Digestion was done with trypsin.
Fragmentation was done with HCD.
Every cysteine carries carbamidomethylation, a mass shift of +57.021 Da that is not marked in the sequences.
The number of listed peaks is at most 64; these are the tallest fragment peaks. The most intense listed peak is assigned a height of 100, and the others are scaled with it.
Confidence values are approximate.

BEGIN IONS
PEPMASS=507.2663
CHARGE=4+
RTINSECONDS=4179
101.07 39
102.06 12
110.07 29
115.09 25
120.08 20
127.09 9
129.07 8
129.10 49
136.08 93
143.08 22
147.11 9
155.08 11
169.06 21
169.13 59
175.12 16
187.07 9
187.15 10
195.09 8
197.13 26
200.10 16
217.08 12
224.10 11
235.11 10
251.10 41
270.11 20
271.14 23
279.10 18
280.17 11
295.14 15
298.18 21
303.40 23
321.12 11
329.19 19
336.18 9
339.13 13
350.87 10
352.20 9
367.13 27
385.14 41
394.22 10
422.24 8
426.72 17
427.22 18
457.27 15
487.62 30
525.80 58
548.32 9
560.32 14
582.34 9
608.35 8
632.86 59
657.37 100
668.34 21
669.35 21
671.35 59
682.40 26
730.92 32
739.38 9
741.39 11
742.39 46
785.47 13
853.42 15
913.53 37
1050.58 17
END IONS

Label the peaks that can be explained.
- 175.12: y(1)
- 560.32: y(5)
- 657.37: y(6)
- 329.19: y(6)++
- 785.47: y(7)
- 913.53: y(9)
- 457.27: y(9)++
- 1050.58: y(10)
- 525.80: y(10)++
- 350.87: y(10)+++
- 582.34: y(11)++
- 632.86: y(12)++
- 422.24: y(12)+++
- 682.40: y(13)++
- 730.92: y(14)++
- 487.62: y(14)+++
- 187.07: b(2)
- 169.06: b(2)-H2O
- 270.11: b(3)-H2O
- 385.14: b(4)-H2O
- 102.06: a(1)
- 127.09: int(PG-CO)
- 129.07: int(GA)
- 155.08: int(PG)
- 169.13: int(PV-CO)
- 195.09: int(HG)
- 197.13: int(PV)
- 217.08: int(TD)
- 251.10: int(DY-CO)
- 279.10: int(DY)
- 280.17: int(PVT-H2O)
- 298.18: int(PVT)
- 352.20: int(TIH)
- 394.22: int(HGAK)
- 548.32: int(PVTIH)
- 101.07: immonium Q
- 110.07: immonium H
- 136.08: immonium Y

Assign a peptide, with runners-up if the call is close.
EGTDYPVTIHGAKPGQTVR, 0.99

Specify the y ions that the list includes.
y1, y5, y6, y7, y9, y10, y11, y12, y13 and y14.